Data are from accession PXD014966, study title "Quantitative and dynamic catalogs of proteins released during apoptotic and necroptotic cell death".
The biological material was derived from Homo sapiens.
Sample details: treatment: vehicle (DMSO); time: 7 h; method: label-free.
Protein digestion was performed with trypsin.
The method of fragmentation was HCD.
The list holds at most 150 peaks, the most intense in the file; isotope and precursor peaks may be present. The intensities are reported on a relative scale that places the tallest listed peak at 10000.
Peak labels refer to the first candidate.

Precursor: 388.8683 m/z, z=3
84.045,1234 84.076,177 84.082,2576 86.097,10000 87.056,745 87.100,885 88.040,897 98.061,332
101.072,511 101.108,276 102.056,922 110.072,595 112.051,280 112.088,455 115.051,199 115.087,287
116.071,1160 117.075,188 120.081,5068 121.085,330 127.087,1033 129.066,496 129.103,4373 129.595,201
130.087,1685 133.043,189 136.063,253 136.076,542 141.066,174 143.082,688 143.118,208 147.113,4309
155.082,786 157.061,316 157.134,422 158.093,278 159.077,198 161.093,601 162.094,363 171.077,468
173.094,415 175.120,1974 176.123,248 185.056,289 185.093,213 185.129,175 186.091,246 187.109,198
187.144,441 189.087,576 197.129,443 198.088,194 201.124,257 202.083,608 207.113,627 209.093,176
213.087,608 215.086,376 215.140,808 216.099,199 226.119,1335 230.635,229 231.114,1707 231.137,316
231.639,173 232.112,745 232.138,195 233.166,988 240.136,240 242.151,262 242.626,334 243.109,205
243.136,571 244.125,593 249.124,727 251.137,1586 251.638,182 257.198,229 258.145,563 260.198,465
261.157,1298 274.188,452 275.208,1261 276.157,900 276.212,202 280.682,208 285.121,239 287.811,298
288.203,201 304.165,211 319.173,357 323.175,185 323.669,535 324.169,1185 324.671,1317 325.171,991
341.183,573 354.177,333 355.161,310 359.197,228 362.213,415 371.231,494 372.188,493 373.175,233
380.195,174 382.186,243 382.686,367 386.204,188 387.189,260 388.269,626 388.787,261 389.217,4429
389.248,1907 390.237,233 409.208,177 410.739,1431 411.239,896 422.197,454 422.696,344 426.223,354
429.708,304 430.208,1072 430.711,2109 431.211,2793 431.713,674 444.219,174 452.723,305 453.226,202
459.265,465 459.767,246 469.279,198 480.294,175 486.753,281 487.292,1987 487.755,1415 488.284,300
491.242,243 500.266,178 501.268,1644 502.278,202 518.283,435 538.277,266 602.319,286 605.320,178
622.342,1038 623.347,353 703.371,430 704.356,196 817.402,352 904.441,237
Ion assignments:
84.08,imm. K-NH3
86.10,imm. L/I
87.06,imm. N
87.10,imm. L/I M+1
88.04,imm. D
101.11,imm. K
120.08,imm. F
121.09,imm. F M+1
129.10,y1-H2O
129.60,y2-NH3 2+
130.09,y1-NH3
147.11,y1
187.11,y3-NH3 2+
233.17,a2
257.20,y2-H2O
261.16,b2
275.21,y2
276.21,y2 M+1
341.18,PDK internal
409.21,y7 2+
444.22,b4-H2O
452.72,y8 2+
453.23,y8 2+ M+1
469.28,y4-H2O
487.29,y4
602.32,y5
703.37,y6
817.40,y7
904.44,y8
Candidate sequences:
1. IFSNTDPDKK, very strong, 99%
Calculated mass: 1163.5823 Da
Explained intensity: 37%
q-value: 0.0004
Protein match: Endoribonuclease LACTB2 (LACTB2, Q53H82)
Taxon: Homo sapiens
Measured neutral mass: 1163.583 Da